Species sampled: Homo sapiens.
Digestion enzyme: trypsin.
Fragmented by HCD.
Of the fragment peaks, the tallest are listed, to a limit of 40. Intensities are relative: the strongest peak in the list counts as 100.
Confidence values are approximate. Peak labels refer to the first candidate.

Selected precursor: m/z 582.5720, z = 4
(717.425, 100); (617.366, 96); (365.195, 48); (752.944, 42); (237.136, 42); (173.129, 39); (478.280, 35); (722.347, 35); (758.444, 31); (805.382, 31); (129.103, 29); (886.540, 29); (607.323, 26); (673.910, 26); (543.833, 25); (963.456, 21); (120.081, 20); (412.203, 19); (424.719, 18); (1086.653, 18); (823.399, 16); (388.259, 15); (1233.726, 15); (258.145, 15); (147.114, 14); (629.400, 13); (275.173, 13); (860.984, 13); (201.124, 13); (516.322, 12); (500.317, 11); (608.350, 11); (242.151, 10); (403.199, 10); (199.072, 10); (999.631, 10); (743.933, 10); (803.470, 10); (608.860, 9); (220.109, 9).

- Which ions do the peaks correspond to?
  147.114 y1 +K, 275.173 y2 +Q, 388.259 y3 +L, 516.322 y4 +Q, 629.400 y5 +I, 758.444 y6 +E, 886.540 y7 +K, 999.631 y8 +L, 500.317 y8++, 1086.653 y9 +S, 543.833 y9++, 1233.726 y10 +F, 617.366 y10++, 673.910 y11++ +I, 717.425 y12++ +S, 752.944 y13++ +A, 803.470 y14++ +T, 860.984 y15++ +D, 237.136 b2 +VH, 365.195 b3 +Q, 478.280 b4 +L, 607.323 b5 +E, 722.347 b6 +D, 823.399 b7 +T, 412.203 b7++, 129.103 y1-H2O, 258.145 y2-NH3, 743.933 y13-H2O++, 805.382 b7-H2O, 403.199 b7-H2O++, 963.456 b9-H2O, 173.129 int SI-CO, 201.124 int SI, 242.151 int QL, 120.081 imm. F

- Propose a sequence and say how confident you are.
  {"VHQLEDTASIFSLKEIQLQK": 0.99}

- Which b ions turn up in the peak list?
  b2, b3, b4, b5, b6 and b7.

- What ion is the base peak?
  The peak at m/z 717.425 belongs to y12++, i.e. the last 12 residues (SIFSLKEIQLQK), charge 2+.

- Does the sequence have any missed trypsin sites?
  Cleavage was missed after K14, for a total of 1.